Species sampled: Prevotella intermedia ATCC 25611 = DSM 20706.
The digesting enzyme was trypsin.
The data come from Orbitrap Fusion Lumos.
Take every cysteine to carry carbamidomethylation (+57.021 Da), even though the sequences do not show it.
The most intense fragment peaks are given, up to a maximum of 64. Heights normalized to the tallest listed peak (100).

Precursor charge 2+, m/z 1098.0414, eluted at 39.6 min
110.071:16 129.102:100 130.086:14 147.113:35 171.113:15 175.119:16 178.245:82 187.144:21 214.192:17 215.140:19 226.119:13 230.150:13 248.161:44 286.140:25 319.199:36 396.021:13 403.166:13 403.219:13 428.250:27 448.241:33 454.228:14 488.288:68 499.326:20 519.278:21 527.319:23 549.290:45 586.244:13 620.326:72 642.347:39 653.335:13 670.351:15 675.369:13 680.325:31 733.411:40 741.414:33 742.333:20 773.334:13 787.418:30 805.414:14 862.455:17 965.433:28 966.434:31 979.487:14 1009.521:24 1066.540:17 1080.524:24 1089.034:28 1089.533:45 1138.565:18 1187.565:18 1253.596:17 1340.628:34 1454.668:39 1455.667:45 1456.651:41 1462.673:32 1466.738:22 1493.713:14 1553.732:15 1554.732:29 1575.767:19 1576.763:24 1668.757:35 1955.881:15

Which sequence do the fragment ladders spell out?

A precursor at m/z 1098.0414 with charge 2+ means a neutral mass of 2194.068 Da.

The y ions, taken from the C-terminus, build up from water plus a proton (19.018):
y1 147.113: +128.095 = K
y2 248.161: +101.048 = T
y3 319.199: +71.038 = A
y4 448.241: +129.042 = E
y5 549.290: +101.049 = T
y6 620.326: +71.036 = A
y7 733.411: +113.085 = L/I
y8 862.455: +129.044 = E
y9 1009.521: +147.066 = F
y10 1138.565: +129.044 = E
y11 1253.596: +115.031 = D
y12 1340.628: +87.032 = S
y13 1454.668: +114.040 = N
y14 1553.732: +99.064 = V
y15 1668.757: +115.025 = D
Difference between MH+ and the last y ion: 526.32 = unidentified residues

b series (read from the N-terminus; start 1.007, a proton):
b ion 428.250: +427.243 = unidentified residues
b ion 527.319: +99.069 = V
b ion 642.347: +115.028 = D
b ion 741.414: +99.067 = V
b ion 1462.673: +721.259 = unidentified residues
b ion 1575.767: +113.094 = L/I

Reading, N- to C-terminus: <gap 427.243>VDVNSDEFELATEATK (unresolved stretches are given as masses). I and L are not distinguished.

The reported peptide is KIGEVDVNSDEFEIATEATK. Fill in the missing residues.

427.243 Da is KIGE, whose residues add up to 427.243.
The whole peptide comes to 2194.064 Da, against 2194.068 measured.

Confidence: firm
What each peak is: 147.11 -> y1 | 248.16 -> y2 | 319.20 -> y3 | 448.24 -> y4 | 549.29 -> y5 | 620.33 -> y6 | 733.41 -> y7 | 862.46 -> y8 | 1009.52 -> y9 | 1138.57 -> y10 | 1253.60 -> y11 | 1340.63 -> y12 | 1454.67 -> y13 | 1553.73 -> y14 | 1668.76 -> y15 | 428.25 -> b4 | 527.32 -> b5 | 642.35 -> b6 | 741.41 -> b7 | 1462.67 -> b13 | 1575.77 -> b14 | 129.10 -> y1-H2O | 130.09 -> y1-NH3 | 230.15 -> y2-H2O | 214.19 -> a2 | 499.33 -> a5 | 1089.03 -> precursor-H2O^2+ | 1089.53 -> precursor-NH3^2+ | 171.11 -> IG internal | 286.14 -> GEV internal | 1455.67 -> y13 isotope | 1554.73 -> y14 isotope | 1576.76 -> b14 isotope